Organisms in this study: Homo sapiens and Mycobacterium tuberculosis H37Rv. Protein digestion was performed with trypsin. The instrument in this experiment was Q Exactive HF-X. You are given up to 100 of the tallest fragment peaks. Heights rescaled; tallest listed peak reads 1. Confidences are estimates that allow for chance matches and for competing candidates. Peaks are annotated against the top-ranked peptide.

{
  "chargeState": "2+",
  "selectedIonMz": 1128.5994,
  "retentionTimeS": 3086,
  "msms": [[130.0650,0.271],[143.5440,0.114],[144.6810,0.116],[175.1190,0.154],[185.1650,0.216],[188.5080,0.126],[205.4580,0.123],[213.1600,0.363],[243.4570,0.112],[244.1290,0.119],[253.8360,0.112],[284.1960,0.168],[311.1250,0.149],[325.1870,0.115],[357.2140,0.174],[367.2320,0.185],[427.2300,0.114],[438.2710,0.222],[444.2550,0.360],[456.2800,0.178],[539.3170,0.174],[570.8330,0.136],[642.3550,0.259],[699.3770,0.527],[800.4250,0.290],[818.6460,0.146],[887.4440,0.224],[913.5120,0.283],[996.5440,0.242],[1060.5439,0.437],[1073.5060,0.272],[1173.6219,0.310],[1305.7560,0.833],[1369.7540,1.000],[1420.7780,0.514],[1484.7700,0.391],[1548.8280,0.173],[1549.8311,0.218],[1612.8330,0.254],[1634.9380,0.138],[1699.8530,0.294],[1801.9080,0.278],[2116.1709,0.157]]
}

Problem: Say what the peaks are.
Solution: 175.1190 = y1 +R; 444.2550 = y4 +PAT; 642.3550 = y6 +PT; 699.3770 = y7 +G; 800.4250 = y8 +T; 913.5120 = y9 +L; 1060.5439 = y10 +M[Oxidation]; 1173.6219 = y11 +I; 1369.7540 = y13 +PV; 1484.7700 = y14 +D; 1612.8330 = y16 +GA; 1699.8530 = y17 +S; 213.1600 = b2 +IV; 284.1960 = b3 +A; 456.2800 = b5 +TA; 887.4440 = b10; 427.2300 = y4-NH3; 996.5440 = y10-CH4SO; 1305.7560 = y13-CH4SO; 1420.7780 = y14-CH4SO; 1548.8280 = y16-CH4SO; 367.2320 = b4-H2O; 438.2710 = b5-H2O; 539.3170 = b6-H2O; 185.1650 = a2; 244.1290 = int. ATA; 1549.8311 = y16-CH4SO+i

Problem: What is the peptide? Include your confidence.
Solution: IVATATSGADPVIM[Oxidation]LTGPTPATR (near certain, 99%)